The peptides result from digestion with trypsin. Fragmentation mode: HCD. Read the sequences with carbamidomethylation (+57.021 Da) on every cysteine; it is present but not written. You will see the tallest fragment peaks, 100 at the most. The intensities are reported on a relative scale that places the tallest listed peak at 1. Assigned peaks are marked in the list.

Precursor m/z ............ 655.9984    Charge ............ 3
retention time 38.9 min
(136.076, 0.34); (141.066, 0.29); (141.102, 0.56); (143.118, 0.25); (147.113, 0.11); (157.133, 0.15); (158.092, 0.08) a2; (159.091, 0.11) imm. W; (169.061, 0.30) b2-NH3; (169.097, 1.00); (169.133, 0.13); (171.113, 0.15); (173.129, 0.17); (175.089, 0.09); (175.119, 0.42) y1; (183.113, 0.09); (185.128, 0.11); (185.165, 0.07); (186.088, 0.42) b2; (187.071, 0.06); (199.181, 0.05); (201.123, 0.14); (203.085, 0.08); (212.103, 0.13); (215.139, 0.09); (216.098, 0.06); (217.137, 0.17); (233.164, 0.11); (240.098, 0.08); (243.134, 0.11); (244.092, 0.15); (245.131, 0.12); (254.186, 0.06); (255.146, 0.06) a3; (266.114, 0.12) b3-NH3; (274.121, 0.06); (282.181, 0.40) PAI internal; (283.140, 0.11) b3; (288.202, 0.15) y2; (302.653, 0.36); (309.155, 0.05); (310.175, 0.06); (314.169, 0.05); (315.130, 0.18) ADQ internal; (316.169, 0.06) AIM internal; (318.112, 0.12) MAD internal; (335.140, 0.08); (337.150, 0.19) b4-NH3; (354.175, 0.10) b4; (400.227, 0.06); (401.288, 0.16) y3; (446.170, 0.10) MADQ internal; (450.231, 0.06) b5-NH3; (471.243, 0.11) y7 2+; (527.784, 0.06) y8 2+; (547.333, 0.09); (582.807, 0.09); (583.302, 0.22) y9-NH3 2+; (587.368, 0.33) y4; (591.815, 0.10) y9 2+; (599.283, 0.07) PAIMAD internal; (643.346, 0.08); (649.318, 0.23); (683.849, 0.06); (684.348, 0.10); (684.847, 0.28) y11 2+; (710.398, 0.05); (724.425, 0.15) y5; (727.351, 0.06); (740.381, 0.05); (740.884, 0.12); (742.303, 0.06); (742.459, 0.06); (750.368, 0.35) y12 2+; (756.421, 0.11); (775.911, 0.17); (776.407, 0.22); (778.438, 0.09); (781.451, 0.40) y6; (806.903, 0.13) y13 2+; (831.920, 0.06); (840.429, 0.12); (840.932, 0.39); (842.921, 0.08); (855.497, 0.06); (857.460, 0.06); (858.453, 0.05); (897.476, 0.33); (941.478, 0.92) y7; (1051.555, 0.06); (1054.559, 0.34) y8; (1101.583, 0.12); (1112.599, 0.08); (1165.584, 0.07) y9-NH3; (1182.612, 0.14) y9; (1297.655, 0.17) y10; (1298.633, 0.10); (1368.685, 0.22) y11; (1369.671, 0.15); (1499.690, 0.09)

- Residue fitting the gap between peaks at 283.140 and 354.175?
  The distance between the peaks is 71.035, which fits the residue mass of alanine (A), 71.037.

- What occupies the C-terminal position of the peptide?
  That is arginine (R).

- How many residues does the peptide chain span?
  The peptide is 17 residues long.

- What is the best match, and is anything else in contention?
  ANPAIMADQICGHWLLR, very strong, 99%

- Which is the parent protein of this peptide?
  Non lysosomal glucosylceramidase (EmuJ_000876700, A0A068YFZ6), residues 825 to 841.